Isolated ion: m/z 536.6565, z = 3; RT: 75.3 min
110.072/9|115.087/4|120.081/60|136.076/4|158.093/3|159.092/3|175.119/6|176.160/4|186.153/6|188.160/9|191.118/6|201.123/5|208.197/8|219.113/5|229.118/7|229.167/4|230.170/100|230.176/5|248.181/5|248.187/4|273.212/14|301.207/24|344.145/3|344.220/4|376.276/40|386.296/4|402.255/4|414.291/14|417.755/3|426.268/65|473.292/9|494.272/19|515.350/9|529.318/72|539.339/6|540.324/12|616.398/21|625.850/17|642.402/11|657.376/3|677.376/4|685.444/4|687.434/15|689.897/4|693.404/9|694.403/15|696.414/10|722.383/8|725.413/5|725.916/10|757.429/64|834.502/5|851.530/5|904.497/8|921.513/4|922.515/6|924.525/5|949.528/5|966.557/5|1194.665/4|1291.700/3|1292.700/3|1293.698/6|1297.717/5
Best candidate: (tmt)-ALDIDFATRK(tmt)
Confidence: confident, 99%
Also possible: none
PTMs: a TMT 6/10/11-plex tag on the N-terminus and a TMT 6/10/11-plex tag on K10
Formula: C67[13C]8H124N16[15N]2O20
Matched intensity: 72%
Backbone bonds with an ion: 7 of 9
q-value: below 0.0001
From protein: Retinol-binding protein 2 (RBP2, P50120)
Protein positions: 23-32
Protein's organism: Homo sapiens
Order not shown by the fragments: A7-R9
Peak annotations: 376.276 is y(1) | 851.530 is y(5) | 426.268 is y(5)²⁺ | 966.557 is y(6) | 540.324 is y(7)²⁺ | 1194.665 is y(8) | 301.207 is b(1) | 414.291 is b(2) | 529.318 is b(3) | 642.402 is b(4) | 757.429 is b(5) | 904.497 is b(6) | 515.350 is y(2)-NH3 | 616.398 is y(3)-NH3 | 687.434 is y(4)-NH3 | 344.220 is y(4)-NH3²⁺ | 834.502 is y(5)-NH3 | 417.755 is y(5)-NH3²⁺ | 949.528 is y(6)-NH3 | 273.212 is a(1) | 386.296 is a(2) | 191.118 is int(FA-CO) | 201.123 is int(LD-CO) | 219.113 is int(FA) | 229.118 is int(LD) | 344.145 is int(DID) | 120.081 is Imm-F | 230.170 is tag ion

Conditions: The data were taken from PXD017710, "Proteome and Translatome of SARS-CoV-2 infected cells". The specimen is from Homo sapiens. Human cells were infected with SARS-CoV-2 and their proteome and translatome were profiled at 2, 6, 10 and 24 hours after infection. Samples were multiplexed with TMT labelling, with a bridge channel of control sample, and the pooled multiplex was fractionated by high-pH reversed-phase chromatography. Experimental condition: run type: fraction series; material: cells; fraction: 6. The digest was prepared with trypsin. The peptide ions were fragmented by HCD; the mass spectrometer was Q Exactive HF.